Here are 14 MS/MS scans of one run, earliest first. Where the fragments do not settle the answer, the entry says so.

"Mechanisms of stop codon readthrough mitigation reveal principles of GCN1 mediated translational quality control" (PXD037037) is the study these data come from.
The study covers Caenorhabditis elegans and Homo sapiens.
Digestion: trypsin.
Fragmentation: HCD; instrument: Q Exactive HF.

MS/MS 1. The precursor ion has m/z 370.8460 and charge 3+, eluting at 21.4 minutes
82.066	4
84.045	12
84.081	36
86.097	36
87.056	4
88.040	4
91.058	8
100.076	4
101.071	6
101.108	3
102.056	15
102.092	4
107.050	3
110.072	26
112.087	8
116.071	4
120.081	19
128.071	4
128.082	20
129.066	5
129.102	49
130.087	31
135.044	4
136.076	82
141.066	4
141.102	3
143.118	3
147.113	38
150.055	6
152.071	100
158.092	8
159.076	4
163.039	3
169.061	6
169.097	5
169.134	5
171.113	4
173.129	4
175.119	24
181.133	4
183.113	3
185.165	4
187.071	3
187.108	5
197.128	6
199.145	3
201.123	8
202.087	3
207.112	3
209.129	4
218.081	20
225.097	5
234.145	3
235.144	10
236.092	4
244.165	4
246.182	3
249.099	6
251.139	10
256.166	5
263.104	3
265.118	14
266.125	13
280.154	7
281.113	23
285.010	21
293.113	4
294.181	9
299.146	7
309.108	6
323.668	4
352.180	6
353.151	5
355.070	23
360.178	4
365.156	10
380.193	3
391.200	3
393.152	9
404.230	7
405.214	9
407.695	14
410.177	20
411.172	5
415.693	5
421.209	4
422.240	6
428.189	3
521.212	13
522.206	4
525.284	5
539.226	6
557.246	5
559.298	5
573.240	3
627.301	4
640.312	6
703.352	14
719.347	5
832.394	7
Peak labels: nothing assigned
Best hit: unassigned

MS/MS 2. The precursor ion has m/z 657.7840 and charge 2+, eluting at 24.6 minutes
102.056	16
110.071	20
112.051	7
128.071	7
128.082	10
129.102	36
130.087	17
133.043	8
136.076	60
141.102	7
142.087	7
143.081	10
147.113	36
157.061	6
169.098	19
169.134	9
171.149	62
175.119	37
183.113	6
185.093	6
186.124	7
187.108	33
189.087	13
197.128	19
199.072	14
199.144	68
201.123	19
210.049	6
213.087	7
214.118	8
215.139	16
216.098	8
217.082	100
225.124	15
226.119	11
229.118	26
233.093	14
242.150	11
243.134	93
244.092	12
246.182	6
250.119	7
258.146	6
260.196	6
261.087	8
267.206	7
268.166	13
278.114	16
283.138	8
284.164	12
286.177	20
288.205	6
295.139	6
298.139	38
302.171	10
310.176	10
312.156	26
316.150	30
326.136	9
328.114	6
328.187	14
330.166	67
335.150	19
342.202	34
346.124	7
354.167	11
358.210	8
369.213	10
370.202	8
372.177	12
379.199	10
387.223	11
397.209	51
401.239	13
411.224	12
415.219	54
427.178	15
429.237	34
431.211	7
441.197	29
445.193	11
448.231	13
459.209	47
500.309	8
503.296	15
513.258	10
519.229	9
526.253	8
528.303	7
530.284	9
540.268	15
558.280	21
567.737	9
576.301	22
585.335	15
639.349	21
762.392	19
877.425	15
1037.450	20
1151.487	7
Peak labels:
  175.119 y1
  335.150 y2
  448.231 y3
  576.301 y4
  762.392 y5
  877.425 y6
  1037.450 y7
  519.229 y7++
  1151.487 y8
  278.114 b2
  431.211 y3-NH3
  558.280 y4-H2O
  567.737 y8-NH3++
  261.087 b2-NH3
  250.119 a2
  133.043 immonium C(cam)
  136.076 immonium Y
Best hit: YNC[Carbamidomethyl]DK[Carboxymethyl]QIC[Carbamidomethyl]R
Assignment confidence: weak, 40%

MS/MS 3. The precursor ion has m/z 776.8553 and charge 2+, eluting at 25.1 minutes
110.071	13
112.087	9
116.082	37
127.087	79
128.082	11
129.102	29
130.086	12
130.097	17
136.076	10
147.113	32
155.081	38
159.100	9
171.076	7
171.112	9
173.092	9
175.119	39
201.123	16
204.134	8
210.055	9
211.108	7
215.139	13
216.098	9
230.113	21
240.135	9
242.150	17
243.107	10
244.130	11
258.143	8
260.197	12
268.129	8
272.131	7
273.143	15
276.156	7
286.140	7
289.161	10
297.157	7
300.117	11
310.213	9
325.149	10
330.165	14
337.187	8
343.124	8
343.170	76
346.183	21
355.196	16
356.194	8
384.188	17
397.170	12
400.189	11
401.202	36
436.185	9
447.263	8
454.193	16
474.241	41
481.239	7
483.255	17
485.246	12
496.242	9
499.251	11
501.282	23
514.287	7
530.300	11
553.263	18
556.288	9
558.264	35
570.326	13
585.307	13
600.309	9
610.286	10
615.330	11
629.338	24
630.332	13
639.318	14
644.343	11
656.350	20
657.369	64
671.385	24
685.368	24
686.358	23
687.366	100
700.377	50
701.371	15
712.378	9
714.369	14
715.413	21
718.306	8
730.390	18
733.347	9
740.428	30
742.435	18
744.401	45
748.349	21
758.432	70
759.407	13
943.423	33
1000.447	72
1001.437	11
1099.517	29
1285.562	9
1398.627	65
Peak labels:
  175.119 y1
  346.183 y3
  718.306 y7
  943.423 y10
  1000.447 y11
  1099.517 y12
  1285.562 y14
  1398.627 y15
  748.349 y16++
  155.081 b2
  268.129 b3
  325.149 b4
  454.193 b5
  553.263 b6
  610.286 b7
  436.185 b5-H2O
  127.087 a2
  240.135 a3
  297.157 a4
  286.140 int GEV
  300.117 int P[Oxidation]GE
  397.170 int PP[Oxidation]GE
  496.242 int PP[Oxidation]GEV
  112.087 immonium R-NH3
Best hit: GPP[Oxidation]GEVGPAGP[Oxidation]SGDNGR
Assignment confidence: moderate, 65%
Also possible: GPP[Oxidation]GEVGP[Oxidation]AGPSGDNGR (very weak, 5%)

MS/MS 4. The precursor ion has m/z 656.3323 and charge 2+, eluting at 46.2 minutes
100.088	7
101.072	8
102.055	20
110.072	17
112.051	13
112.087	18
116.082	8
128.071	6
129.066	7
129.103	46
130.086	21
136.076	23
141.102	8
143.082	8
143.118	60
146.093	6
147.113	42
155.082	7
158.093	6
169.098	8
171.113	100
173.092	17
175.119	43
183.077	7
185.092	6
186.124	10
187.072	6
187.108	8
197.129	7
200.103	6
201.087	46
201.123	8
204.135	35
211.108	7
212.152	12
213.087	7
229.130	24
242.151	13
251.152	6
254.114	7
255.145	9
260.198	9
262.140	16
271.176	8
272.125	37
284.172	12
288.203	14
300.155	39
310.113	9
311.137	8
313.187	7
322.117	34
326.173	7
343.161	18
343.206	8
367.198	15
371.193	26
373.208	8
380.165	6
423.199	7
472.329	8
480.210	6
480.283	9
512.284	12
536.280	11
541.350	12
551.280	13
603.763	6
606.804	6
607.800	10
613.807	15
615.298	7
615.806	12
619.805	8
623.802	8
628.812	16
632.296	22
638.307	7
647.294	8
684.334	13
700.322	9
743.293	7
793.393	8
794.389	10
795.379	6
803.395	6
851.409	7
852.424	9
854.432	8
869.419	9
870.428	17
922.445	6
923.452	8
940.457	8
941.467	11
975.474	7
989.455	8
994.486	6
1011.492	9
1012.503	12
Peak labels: nothing assigned
Best hit: no reliable match

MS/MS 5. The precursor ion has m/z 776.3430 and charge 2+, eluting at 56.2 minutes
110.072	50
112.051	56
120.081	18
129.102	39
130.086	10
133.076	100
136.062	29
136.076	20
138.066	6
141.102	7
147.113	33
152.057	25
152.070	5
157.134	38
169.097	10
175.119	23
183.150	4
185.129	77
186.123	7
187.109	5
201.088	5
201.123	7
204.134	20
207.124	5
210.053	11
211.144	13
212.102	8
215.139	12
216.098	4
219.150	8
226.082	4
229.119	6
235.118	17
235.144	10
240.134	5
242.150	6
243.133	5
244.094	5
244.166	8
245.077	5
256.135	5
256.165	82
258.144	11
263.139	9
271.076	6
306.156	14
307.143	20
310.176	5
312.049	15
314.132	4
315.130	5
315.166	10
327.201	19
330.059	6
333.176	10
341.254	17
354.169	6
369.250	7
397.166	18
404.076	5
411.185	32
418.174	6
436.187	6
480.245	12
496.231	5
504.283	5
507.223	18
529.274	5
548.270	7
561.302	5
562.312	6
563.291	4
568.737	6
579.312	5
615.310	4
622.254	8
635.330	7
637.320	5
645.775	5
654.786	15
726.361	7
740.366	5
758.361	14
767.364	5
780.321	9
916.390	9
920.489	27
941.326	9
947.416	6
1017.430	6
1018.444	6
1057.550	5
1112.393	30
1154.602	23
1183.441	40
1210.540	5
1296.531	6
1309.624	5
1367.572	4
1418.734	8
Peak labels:
  147.113 y1
  307.143 y2
  436.187 y3
  507.223 y4
  622.254 y5
  780.321 y7
  1112.393 y10
  1183.441 y11
  1296.531 y12
  185.129 b2
  256.165 b3
  369.250 b4
  129.102 y1-H2O
  130.086 y1-NH3
  418.174 y3-H2O
  157.134 a2
  341.254 a4
  242.150 int IAG
  244.094 int AGN[Deamidated]
  327.201 int AAIA
Best hit: LAAIAGN[Deamidated]C[Carbamidomethyl]GTDAEC[Carbamidomethyl]K
Assignment confidence: strong, 95%

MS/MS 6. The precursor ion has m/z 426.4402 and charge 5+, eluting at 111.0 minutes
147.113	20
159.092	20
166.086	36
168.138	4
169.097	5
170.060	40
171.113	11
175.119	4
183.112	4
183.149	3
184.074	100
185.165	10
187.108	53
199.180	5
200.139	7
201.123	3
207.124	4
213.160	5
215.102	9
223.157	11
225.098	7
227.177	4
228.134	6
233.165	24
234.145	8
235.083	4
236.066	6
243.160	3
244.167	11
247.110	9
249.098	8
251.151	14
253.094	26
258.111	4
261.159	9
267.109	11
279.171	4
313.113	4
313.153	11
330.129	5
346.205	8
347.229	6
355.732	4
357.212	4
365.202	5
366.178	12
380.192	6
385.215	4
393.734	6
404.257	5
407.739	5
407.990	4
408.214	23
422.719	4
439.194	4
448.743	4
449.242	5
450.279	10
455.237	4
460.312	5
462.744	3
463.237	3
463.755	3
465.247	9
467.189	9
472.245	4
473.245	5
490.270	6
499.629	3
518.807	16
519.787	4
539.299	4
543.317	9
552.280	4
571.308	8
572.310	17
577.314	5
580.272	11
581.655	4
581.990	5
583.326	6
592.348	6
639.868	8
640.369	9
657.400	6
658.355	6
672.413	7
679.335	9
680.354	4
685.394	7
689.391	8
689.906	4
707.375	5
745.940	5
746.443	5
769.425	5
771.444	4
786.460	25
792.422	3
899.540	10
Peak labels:
  147.113 y1
  672.413 y6
  786.460 y7
  393.734 y7++
  899.540 y8
  450.279 y8++
  518.807 y9++
  346.205 y9+++
  583.326 y10++
  639.868 y11++
  689.391 y12++
  745.940 y13++
  543.317 y14+++
  581.655 y15+++
  171.113 b2
  385.215 b4
  200.139 y2-H2O
  201.123 y2-NH3
  769.425 y7-NH3
  357.212 a4
  581.990 y15+++ 13C
  640.369 y11++ 13C
  746.443 y13++ 13C
Best hit: GLDVDHLVIEHINVQRAAK with an M+1 precursor
Assignment confidence: very strong, 99%

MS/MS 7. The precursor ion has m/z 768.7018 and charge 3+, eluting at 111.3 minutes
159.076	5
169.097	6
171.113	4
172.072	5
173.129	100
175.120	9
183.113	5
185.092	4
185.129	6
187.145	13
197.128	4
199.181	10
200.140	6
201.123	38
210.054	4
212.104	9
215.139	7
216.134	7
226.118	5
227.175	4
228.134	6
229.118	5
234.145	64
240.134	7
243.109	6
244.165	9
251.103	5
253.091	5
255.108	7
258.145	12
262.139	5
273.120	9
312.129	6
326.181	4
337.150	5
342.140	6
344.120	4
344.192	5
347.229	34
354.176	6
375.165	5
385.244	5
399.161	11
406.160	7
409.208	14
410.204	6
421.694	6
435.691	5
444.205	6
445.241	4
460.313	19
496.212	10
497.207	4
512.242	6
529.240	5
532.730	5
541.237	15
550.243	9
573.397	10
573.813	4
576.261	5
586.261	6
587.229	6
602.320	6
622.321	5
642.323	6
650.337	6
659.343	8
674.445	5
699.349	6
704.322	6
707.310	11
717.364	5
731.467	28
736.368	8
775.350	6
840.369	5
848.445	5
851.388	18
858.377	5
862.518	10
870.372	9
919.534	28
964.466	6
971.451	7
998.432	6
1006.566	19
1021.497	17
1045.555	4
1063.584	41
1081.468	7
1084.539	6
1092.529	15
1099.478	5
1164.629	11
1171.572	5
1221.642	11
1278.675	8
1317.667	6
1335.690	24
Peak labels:
  262.139 y2
  409.208 y3
  622.321 y5
  736.368 y6
  851.388 y7
  964.466 y8
  1021.497 y9
  1092.529 y10
  496.212 b5
  707.310 b7
  870.372 b8
  435.691 b8++
  998.432 b9
  1099.478 b10
  550.243 b10++
  226.118 b3-H2O
  1081.468 b10-H2O
  541.237 b10-H2O++
  216.134 a3
Best hit: AATHDPNYQTLAGLN[Deamidated]NNVFDK
Assignment confidence: moderate, 80%
Also possible: AATHDPNYQTLAGLNN[Deamidated]NVFDK (very weak, 15%)

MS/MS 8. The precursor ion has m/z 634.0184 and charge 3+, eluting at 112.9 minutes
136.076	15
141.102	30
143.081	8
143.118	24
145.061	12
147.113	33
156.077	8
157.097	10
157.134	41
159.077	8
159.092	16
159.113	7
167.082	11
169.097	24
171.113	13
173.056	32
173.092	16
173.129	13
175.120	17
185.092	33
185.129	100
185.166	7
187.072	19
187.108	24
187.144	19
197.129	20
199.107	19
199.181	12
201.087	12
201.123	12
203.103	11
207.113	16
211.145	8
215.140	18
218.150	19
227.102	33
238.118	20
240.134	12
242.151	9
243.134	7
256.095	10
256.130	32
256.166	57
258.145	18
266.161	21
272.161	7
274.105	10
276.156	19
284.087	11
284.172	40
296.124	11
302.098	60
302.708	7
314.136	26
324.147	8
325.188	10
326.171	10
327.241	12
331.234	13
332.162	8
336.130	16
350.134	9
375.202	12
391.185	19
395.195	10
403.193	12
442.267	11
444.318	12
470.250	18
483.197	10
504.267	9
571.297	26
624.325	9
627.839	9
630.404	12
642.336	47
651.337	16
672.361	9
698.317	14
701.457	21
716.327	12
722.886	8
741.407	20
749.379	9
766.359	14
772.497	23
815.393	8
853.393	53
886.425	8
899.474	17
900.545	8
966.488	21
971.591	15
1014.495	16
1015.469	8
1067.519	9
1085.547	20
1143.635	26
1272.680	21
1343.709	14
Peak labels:
  147.113 y1
  218.150 y2
  331.234 y3
  444.318 y4
  701.457 y6
  772.497 y7
  900.545 y8
  971.591 y9
  1143.635 y11
  1272.680 y12
  1343.709 y13
  672.361 y13++
  722.886 y14++
  185.129 b2
  256.166 b3
  201.123 y2-NH3
  442.267 y8-NH3++
  627.839 y12-H2O++
  157.134 a2
  242.151 int AAV
  272.161 int AVT
  284.087 int EGD-H2O
  302.098 int EGD
Best hit: IAAVTTAEGDAQAAK[Carboxymethyl]LLAK
Assignment confidence: moderate, 75%

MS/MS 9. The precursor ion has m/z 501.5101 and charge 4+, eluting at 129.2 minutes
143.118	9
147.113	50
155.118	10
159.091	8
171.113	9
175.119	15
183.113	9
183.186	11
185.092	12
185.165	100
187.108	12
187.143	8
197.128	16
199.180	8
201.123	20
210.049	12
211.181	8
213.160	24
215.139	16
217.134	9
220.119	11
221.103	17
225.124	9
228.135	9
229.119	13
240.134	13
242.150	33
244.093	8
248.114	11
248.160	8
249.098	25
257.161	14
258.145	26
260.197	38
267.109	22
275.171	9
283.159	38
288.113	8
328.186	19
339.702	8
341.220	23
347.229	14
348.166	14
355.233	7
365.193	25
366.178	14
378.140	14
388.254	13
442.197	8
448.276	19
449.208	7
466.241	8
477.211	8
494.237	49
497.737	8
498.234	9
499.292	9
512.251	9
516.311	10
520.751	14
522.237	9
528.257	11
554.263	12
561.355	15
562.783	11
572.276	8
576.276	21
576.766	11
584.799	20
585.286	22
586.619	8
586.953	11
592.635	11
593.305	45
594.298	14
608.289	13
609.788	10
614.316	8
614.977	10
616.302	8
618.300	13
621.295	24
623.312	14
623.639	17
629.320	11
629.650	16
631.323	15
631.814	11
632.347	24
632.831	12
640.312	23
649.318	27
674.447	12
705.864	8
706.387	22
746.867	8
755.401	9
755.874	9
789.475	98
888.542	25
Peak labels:
  147.113 y1
  275.171 y2
  388.254 y3
  516.311 y4
  528.257 y9++
  584.799 y10++
  649.318 y11++
  705.864 y12++
  755.401 y13++
  592.635 y15+++
  228.135 b2
  365.193 b3
  494.237 b4
  593.305 b5
  706.387 b6
  257.161 y2-H2O
  258.145 y2-NH3
  499.292 y4-NH3
  640.312 y11-H2O++
  348.166 b3-NH3
  477.211 b4-NH3
  576.276 b5-NH3
  466.241 a4
  366.178 int HEV
Best hit: VQHEVIELTATIDQLQK with a calcium ion in place of two protons (+37.947 Da); the site is not settled
Assignment confidence: strong, 90%

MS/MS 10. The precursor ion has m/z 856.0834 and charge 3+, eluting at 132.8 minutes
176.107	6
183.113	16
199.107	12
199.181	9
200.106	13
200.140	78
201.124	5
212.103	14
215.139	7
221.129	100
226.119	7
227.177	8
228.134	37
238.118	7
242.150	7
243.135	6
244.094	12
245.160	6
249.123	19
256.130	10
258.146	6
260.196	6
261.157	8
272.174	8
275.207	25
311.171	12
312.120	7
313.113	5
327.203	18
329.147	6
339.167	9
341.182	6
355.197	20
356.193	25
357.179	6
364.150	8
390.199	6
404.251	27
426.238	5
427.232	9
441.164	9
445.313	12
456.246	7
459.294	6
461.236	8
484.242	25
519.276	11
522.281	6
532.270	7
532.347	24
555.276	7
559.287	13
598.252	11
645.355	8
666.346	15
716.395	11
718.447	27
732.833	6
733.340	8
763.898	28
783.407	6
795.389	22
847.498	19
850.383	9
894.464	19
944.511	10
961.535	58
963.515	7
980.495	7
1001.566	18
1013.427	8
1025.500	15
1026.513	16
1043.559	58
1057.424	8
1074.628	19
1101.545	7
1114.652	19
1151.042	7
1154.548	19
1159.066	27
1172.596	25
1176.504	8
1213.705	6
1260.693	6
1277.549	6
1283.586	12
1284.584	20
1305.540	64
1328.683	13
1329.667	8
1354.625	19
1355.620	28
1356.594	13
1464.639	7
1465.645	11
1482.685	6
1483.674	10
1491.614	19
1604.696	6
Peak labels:
  275.207 y2
  445.313 y4
  532.347 y5
  718.447 y7
  847.498 y8
  961.535 y9
  1074.628 y10
  1260.693 y11
  1101.545 y18++
  1159.066 y19++
  249.123 b2
  364.150 b3
  850.383 b7
  1013.427 b8
  1176.504 b9
  1305.540 b10
  1491.614 b11
  1604.696 b12
  944.511 y9-NH3
  221.129 a2
  1277.549 a10
  258.146 int SGI
  339.167 int LNE-H2O
  357.179 int LNE
Best hit: TFDDQSRYYEWLNESVSGIKK with an M+1 precursor
Assignment confidence: very strong, 99%

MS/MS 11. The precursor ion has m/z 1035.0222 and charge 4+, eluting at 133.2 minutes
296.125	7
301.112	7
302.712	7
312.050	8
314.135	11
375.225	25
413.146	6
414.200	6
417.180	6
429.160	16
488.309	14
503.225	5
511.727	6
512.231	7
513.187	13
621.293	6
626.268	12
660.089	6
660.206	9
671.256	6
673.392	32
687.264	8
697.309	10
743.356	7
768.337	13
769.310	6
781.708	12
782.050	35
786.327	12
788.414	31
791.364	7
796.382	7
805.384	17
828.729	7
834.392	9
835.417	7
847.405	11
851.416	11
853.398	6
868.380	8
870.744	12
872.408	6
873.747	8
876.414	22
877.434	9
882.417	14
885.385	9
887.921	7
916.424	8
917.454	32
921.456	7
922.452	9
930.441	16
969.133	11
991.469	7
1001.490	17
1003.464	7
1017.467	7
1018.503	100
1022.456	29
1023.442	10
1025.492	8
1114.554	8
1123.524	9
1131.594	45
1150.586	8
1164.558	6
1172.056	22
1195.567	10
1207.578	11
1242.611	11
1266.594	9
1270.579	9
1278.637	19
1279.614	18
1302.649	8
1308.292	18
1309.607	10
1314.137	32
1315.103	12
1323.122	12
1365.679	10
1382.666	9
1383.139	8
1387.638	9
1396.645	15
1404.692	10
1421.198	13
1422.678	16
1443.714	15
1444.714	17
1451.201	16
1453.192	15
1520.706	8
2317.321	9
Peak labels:
  375.225 y3
  488.309 y4
  673.392 y6
  788.414 y7
  917.454 y8
  1018.503 y9
  1131.594 y10
  1278.637 y11
  1365.679 y12
  1451.201 y28++
  1308.292 y38+++
  1001.490 y9-NH3
  1114.554 y10-NH3
  1404.692 y13-H2O
  296.125 int PTD-H2O
  301.112 int DGQ
  314.135 int PTD
  414.200 int DGQI
  429.160 int PTDD
Best hit: VLPTDDSGNVVHPITRPDGTPLGTDASGSFITEDGQIVEK with an M+2 precursor
Assignment confidence: strong, 85%

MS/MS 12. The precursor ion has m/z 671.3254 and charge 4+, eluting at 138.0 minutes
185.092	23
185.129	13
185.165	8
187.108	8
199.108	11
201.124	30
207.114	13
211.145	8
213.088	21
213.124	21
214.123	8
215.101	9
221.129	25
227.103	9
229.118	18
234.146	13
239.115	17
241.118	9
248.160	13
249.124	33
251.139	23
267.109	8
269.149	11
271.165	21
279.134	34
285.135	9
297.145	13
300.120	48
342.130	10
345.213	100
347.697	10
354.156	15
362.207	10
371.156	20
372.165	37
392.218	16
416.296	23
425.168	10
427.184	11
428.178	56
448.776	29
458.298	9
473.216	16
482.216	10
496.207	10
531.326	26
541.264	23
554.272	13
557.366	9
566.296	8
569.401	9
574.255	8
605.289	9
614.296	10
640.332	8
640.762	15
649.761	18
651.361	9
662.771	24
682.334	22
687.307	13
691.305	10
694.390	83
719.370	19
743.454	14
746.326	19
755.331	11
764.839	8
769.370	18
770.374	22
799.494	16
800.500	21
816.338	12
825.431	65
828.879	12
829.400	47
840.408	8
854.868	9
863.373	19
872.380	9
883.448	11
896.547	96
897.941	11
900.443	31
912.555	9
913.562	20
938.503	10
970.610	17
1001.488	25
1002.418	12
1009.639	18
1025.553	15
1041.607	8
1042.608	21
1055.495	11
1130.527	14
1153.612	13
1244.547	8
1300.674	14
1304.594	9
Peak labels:
  416.296 y3
  531.326 y4
  694.390 y5
  347.697 y5++
  825.431 y6
  938.503 y7
  1025.553 y8
  1153.612 y9
  1300.674 y10
  719.370 y11++
  897.941 y14++
  1055.495 y17++
  372.165 b3
  473.216 b4
  687.307 b6
  816.338 b7
  1002.418 b9
  1244.547 b11
  691.305 b12++
  764.839 b13++
  828.879 b14++
  872.380 b15++
  354.156 b3-H2O
  554.272 b5-H2O
  863.373 b15-H2O++
  207.114 a2
Best hit: AYHTVDEADLEHFQSLMYDRLK with an M+1 precursor
Assignment confidence: very strong, 99%

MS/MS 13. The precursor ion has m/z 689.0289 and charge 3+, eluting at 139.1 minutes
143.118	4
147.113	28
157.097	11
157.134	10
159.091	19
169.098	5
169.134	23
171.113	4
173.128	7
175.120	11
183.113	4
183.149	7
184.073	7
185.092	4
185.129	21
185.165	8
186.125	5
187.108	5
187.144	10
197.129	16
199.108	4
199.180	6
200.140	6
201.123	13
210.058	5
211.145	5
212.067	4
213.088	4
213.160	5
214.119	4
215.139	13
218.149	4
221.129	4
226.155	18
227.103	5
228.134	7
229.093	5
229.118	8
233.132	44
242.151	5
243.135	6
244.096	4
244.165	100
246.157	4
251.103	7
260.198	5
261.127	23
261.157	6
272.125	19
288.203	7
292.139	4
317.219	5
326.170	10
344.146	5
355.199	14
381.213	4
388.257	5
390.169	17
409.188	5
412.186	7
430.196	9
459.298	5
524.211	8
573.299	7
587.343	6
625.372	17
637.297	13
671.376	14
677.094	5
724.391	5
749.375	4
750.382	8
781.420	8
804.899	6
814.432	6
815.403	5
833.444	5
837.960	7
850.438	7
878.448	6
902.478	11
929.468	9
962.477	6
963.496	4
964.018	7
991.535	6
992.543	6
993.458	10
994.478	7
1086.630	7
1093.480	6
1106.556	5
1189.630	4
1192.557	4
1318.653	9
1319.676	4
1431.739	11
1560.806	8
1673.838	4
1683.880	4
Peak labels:
  147.113 y1
  244.165 y2
  187.108 y3++
  587.343 y5
  724.391 y12++
  781.420 y13++
  837.960 y14++
  902.478 y15++
  261.127 b2
  390.169 b3
  226.155 y2-H2O
  355.199 y3-H2O
  197.129 b2-CH4SO
  326.170 b3-CH4SO
  1673.838 b14-H2O
  233.132 a2
Best hit: M[Oxidation]LELNAYDRELITLEPK with an M+1 precursor
Assignment confidence: very strong, 99%

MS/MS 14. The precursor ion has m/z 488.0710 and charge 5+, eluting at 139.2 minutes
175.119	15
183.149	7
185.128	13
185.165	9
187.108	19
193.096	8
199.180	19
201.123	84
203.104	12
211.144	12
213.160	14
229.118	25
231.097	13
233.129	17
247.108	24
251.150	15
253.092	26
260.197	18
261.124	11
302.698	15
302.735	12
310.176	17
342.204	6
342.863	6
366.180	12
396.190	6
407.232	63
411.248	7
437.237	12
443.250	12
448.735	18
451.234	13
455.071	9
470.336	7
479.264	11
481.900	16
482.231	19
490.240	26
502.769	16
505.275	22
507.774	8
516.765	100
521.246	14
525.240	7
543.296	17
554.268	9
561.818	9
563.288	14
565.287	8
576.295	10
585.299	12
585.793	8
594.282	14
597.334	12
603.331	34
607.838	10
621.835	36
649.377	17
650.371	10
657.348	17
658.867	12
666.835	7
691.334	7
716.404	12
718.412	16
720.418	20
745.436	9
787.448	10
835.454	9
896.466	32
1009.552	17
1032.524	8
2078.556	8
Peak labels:
  310.176 y2
  407.232 y3
  896.466 y7
  448.735 y7++
  1009.552 y8
  505.275 y8++
  561.818 y9++
  597.334 y10++
  229.118 b2
  342.204 b3
  479.264 b4
  594.282 b5
  691.334 b6
  1032.524 b10
  516.765 b10++
  565.287 b11++
  621.835 b12++
  657.348 b13++
  201.123 a2
  183.149 int PL-CO
  185.128 int LA
  211.144 int PL
  233.129 int PY-CO
  251.150 int IH
  253.092 int HD
  261.124 int PY
  366.180 int IHD
  490.240 int AFRD
Best hit: DIIHDPGRGAPLAIIAFRDPYK with an M+1 precursor
Assignment confidence: very strong, 99%